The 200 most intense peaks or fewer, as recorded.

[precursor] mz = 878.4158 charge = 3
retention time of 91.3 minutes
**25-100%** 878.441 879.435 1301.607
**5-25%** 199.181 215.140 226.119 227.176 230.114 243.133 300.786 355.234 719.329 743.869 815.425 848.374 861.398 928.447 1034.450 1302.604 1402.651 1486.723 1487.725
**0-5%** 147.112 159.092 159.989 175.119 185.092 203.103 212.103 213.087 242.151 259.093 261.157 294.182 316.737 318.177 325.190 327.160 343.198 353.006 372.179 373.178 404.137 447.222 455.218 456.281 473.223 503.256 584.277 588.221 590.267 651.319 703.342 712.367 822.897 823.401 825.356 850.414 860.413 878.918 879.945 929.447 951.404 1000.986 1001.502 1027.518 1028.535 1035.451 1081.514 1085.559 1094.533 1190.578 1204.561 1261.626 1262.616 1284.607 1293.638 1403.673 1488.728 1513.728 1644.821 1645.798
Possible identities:
#1 LEETC[Carbamidomethyl]GWLSAPQAYVSEKHEGNK: firm, 99%
Chemical formula: C114H173N31O39S
Error: +1.1 ppm
Matched intensity: 28%
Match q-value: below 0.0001
Protein: 1,4-alpha-glucan branching enzyme (Gbe1, A0A0G2JTB2)
Residues: 615-637
Taxon: Rattus norvegicus
Observed mass: 2632.226 Da
Order taken from the database: L1-E2, G6-L8, S9-A10, P11-Q12, S16-E17
Interpreted peaks:
147.112  y1
159.092  immonium W
215.140  a2
243.133  b2
261.157  y2
318.177  y3
372.179  b3
373.178  b3 13C
404.137  internal C[Carbamidomethyl]GW
447.222  y4
455.218  b4-H2O
473.223  b4
584.277  y5
712.367  y6
743.869  y13^2
822.897  y15^2
823.401  y7-H2O
928.447  y8
929.447  y8 13C
1000.986  y18^2
1027.518  y9
1190.578  y10
1261.626  y11
1486.723  y13
1487.725  y13 13C
1488.728  y13 13C2
1644.821  y15

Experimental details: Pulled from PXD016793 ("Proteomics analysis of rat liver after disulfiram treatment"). Sample source (organism): Rattus norvegicus. The study asks how long-term dietary disulfiram changes the liver proteome in relation to its anti-obesity effects. Male Sprague-Dawley rats were fed standard diet alone or supplemented with a low or high dose of disulfiram for 12 weeks (8 per group). Livers were analysed by label-free proteomics. Sample details: strain: Sprague-Dawley; material: liver; treatment: disulfiram; dose: 100 mg/kg body weight; medium: standard diet; time: 12 weeks. Protease used: trypsin. Mass spectrometer Q Exactive, fragmentation HCD.